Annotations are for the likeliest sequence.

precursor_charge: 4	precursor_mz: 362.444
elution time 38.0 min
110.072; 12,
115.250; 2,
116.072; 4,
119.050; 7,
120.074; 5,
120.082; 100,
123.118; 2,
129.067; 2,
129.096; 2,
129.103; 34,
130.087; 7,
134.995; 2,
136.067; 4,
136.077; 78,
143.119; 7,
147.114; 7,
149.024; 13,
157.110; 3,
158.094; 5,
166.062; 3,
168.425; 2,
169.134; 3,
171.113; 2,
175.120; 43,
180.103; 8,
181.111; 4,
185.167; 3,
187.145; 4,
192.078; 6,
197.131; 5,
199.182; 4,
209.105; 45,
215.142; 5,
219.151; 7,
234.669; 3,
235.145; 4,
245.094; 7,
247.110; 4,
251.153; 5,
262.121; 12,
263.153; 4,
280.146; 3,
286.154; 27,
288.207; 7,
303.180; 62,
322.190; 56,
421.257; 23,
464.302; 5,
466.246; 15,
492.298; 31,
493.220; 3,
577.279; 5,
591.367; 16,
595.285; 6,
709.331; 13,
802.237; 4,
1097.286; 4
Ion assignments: 110.072 = immonium H, 120.082 = immonium F, 136.077 = immonium Y, 143.119 = internal-VA-CO, 157.110 = y1-H2O, 158.094 = y1-NH3, 171.113 = internal-VA, 175.120 = y1, 181.111 = a2, 209.105 = b2, 251.153 = internal-HL, 262.121 = internal-FN, 286.154 = y2-NH3, 303.180 = y2, 322.190 = b3, 421.257 = b4, 464.302 = a5, 466.246 = y3, 492.298 = b5, 577.279 = y4-H2O, 591.367 = b6, 595.285 = y4, 709.331 = y5
Match: AHLVAVFNEYQR (firm, 99%)
Modified residues: none; Intensity explained: 76%; Backbone bonds with an ion: 10 of 11

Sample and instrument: Taxonomy: Homo sapiens. The protease used was trypsin. Peptides were fragmented with HCD.